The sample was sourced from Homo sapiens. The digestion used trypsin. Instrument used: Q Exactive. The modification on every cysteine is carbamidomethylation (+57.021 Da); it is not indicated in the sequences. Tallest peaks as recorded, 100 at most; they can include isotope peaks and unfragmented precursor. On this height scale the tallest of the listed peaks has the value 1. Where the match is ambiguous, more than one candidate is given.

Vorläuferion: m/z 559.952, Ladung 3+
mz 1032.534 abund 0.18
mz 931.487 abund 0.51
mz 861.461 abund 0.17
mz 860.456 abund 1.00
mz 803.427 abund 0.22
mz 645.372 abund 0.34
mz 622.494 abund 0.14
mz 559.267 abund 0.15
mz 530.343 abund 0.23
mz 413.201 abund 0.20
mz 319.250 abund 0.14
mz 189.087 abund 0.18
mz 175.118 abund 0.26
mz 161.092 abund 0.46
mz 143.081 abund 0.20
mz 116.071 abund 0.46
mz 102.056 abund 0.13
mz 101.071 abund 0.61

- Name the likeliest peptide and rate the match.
  STQESLTAGGTDLK(gg)R
Match probability: 0.99

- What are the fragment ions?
  101.071 → imm. Q
102.056 → imm. E
161.092 → a2
175.118 → y1
189.087 → b2
530.343 → y3
645.372 → y4
803.427 → y6
860.456 → y7
861.461 → y7 13C
931.487 → y8
1032.534 → y9

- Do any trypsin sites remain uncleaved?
  Count: 0.

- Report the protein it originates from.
  Leucine-rich repeat-containing protein 41 (LRRC41, Q15345), residues 326 to 340.